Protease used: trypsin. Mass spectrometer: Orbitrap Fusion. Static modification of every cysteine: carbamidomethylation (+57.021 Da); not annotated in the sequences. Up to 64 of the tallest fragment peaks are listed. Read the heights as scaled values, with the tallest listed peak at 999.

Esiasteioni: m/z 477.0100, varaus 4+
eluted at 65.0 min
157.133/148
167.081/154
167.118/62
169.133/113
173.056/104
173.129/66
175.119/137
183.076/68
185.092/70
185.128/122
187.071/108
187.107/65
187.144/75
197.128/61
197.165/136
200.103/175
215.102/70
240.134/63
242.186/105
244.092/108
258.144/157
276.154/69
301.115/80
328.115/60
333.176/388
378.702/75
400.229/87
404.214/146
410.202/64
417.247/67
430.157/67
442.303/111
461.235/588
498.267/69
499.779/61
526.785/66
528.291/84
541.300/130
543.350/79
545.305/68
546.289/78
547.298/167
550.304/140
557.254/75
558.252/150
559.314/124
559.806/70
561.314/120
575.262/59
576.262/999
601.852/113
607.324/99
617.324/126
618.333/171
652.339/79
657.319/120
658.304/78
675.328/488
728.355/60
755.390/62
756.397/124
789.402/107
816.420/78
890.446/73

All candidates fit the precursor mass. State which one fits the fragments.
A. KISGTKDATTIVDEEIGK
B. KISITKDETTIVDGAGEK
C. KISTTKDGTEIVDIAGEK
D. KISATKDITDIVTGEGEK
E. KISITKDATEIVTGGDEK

KISITKDETTIVDGAGEK, choice B.

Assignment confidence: almost certain
Peak identities: 173.056 = int DG; 187.071 = int GE; 187.107 = int VD-CO; 215.102 = int VD; 242.186 = b2; 244.092 = int DGA; 258.144 = y2-H2O; 276.154 = y2; 301.115 = int DGAG; 333.176 = y3; 404.214 = y4; 442.303 = b4; 461.235 = y5; 499.779 = b9-H2O++; 543.350 = b5; 550.304 = b10-H2O++; 558.252 = y6-H2O; 559.314 = b10++; 576.262 = y6; 657.319 = y7-H2O; 658.304 = y7-NH3; 675.328 = y7
Probably mixed in: AQVAGAIAQAEAAQK (3+), giving 200.103 = b2; 417.247 = y4; 498.267 = b6; 546.289 = y5; 617.324 = y6; 816.420 = y8